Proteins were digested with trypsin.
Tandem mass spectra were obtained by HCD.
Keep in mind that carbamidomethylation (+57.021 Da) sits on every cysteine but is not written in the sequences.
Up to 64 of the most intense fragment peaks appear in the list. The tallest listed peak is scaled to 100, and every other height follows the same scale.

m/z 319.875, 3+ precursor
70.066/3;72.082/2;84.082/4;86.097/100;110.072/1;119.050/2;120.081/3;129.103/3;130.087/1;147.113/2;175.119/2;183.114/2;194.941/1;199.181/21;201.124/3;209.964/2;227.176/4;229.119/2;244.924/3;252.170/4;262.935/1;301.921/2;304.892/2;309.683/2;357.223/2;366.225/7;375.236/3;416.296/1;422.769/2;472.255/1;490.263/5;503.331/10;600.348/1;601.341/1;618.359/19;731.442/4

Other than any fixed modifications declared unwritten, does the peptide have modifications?
No modifications to list.

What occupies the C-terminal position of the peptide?
That is lysine (K).

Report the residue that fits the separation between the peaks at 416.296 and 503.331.
It works out to 87.035, which fits serine (S) (residue mass 87.032).

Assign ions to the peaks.
84.082 → imm(K-NH3)
86.097 → imm(L/I)
129.103 → y1-H2O
130.087 → y1-NH3
147.113 → y1
183.114 → internal-SL-H2O
199.181 → a2
201.124 → internal-SL
227.176 → b2
229.119 → internal-LD
252.170 → y4++
309.683 → y5++
357.223 → y6-H2O++
366.225 → y6++
416.296 → y3
422.769 → y7++
472.255 → internal-DSLR
503.331 → y4
600.348 → y5-H2O
618.359 → y5
731.442 → y6

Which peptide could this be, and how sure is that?
#1 LLLDSLRK, 99%